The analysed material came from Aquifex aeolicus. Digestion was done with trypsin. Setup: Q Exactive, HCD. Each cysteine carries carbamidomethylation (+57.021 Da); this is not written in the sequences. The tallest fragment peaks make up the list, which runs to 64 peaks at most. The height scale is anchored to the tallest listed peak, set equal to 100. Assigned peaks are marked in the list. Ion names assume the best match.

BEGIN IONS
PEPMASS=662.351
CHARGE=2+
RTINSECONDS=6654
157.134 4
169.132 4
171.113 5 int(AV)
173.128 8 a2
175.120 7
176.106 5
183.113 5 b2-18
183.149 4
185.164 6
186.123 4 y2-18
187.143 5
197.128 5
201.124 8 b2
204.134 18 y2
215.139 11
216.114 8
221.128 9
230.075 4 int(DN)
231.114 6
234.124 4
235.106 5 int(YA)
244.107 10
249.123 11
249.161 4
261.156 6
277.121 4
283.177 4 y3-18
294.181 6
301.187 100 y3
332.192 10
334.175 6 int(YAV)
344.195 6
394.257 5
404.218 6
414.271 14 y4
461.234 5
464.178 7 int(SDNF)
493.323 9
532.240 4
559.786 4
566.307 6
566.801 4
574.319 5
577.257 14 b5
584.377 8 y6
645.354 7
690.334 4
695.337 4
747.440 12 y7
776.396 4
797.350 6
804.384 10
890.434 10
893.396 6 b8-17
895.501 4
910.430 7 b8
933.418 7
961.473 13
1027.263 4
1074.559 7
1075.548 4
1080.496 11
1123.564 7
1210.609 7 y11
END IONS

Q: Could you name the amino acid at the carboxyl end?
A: K, lysine.

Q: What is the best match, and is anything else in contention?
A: ISDNFYAVIPGK
Confidence: high
Other candidates: n/a
Probably co-isolated: FTIANMAIEAGGK, charge 2, m/z 661.84; its peaks: 249.123 b2 | 261.156 y3 | 332.192 y4 | 461.234 y5 | 574.319 y6 | 645.354 y7 | 776.396 y8 | 890.434 y9 | 961.473 y10 | 1074.559 y11